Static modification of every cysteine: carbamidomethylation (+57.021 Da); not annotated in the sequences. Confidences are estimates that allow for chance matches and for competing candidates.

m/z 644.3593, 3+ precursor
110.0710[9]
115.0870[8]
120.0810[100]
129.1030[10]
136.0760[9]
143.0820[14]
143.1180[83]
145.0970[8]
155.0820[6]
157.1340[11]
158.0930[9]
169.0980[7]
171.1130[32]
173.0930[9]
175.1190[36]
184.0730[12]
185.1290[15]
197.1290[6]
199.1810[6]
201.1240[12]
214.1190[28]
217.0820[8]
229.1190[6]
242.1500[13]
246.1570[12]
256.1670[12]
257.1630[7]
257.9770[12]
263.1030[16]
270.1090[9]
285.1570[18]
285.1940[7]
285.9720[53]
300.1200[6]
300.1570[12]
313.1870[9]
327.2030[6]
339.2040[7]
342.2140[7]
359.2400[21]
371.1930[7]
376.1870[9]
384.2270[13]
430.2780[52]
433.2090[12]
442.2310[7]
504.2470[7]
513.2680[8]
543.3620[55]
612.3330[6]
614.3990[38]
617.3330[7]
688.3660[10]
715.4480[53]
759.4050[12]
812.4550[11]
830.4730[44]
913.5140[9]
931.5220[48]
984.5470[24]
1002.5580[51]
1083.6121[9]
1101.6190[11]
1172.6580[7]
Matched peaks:
- y1, 175.12
- y2, 246.16
- y3, 359.24
- y4, 430.28
- y5, 543.36
- y6, 614.40
- y7, 715.45
- y8, 830.47
- y9, 931.52
- y10, 1002.56
- y11, 1101.62
- y12, 1172.66
- b2, 171.11
- b4, 433.21
- b6, 617.33
- b7, 688.37
- b8, 759.41
- y1-NH3, 158.09
- y3-NH3, 342.21
- y9-H2O, 913.51
- y10-H2O, 984.55
- y11-H2O, 1083.61
- a2, 143.12
- int. AA-CO, 115.09
- int. AA, 143.08
- int. AT-CO, 145.10
- int. AT-H2O, 155.08
- int. LA-CO, 157.13
- int. AT, 173.09
- int. LA, 185.13
- int. DL-CO, 201.12
- int. AAA, 214.12
- int. TD, 217.08
- int. DL, 229.12
- int. AAV, 242.15
- int. LAA, 256.17
- int. FD, 263.10
- int. AAAA, 285.16
- int. DLA, 300.16
- int. AAAV, 313.19
- int. LAAA, 327.20
- int. DLAA, 371.19
- int. LFD, 376.19
- immonium F, 120.08
Candidates, best first: {"GLFDLAAAAVATDTALALAR": 0.99}
Modifications: none | Chemical formula: C86H143N23O27 | Theoretical neutral mass: 1930.0524 Da | Explained intensity: 82% | Backbone bonds with an ion: 16 of 19 | Species: Neurospora crassa | Neutral mass: 1930.056 Da | Order not shown by the fragments: G1-L2, F3-D4, L5-A6

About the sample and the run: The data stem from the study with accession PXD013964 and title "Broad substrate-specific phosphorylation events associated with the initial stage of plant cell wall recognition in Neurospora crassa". The sample under study is from Neurospora crassa. Conditions of this sample: strain: FGSC 2489; genotype: wild type; medium: Vogel's salts, pre-grown on 2% sucrose; treatment: D-galacturonic acid + L-rhamnose; dose: 1 mM each; time: 2 minute. The digest was prepared with trypsin. The data come from Q Exactive.